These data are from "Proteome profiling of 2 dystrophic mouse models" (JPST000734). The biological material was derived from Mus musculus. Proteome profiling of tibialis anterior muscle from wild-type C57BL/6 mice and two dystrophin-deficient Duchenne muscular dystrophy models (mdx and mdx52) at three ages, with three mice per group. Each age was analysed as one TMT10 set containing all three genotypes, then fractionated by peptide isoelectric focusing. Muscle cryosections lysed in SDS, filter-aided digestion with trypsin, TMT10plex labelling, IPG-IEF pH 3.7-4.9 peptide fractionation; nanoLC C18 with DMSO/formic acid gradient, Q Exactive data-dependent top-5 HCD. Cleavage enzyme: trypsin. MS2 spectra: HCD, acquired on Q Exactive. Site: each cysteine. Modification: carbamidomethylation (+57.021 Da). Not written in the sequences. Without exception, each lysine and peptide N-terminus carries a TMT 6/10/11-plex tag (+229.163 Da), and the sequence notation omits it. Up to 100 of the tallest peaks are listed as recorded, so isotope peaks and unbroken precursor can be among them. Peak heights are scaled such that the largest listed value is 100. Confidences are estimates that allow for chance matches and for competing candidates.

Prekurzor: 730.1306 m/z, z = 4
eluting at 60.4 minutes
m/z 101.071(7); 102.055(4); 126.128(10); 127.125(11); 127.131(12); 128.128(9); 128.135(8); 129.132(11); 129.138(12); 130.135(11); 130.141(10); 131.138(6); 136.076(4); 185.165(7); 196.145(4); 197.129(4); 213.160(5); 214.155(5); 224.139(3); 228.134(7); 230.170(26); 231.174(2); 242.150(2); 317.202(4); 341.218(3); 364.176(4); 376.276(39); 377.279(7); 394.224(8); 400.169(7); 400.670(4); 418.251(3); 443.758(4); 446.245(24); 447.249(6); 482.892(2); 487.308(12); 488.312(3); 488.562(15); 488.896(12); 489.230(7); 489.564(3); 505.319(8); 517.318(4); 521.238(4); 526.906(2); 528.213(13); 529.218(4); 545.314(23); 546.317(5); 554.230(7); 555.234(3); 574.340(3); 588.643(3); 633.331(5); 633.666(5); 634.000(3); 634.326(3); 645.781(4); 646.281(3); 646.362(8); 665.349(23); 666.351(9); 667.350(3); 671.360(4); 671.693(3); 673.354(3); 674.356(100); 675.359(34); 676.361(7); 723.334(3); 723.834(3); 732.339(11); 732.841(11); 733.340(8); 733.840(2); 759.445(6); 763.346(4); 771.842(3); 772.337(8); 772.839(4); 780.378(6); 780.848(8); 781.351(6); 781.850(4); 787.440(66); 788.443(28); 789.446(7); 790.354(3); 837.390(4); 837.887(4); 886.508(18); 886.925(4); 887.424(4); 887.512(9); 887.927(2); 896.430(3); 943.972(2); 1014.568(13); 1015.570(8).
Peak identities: none
Putative IDs: unknown
Measured neutral mass: 2916.493 Da